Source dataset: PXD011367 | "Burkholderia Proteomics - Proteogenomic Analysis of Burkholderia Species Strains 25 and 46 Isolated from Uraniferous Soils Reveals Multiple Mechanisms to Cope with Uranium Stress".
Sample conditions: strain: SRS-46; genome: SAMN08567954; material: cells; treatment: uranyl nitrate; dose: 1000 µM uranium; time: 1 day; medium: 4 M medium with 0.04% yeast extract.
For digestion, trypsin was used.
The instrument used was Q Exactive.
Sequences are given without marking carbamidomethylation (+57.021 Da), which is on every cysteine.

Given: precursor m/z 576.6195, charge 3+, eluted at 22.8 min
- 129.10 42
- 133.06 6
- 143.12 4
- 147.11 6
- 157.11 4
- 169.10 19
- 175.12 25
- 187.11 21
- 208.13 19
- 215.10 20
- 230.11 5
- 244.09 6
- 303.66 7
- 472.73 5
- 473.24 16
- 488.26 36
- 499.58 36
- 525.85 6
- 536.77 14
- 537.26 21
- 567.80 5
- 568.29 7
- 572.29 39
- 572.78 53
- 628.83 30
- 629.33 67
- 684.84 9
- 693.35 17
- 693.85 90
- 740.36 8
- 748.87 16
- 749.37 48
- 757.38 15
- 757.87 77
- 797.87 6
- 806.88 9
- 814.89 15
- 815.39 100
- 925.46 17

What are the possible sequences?
  VDQELAQARNDGQQR | 0.99

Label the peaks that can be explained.
175.12  y1+
488.26  y4+
472.73  y8++
536.77  y9++
572.29  y10++
628.83  y11++
693.35  y12++
757.38  y13++
814.89  y14++
215.10  b2+
157.11  y1-H2O+
684.84  y12-NH3++
748.87  y13-NH3++
187.11  a2+
572.78  y10++ M+1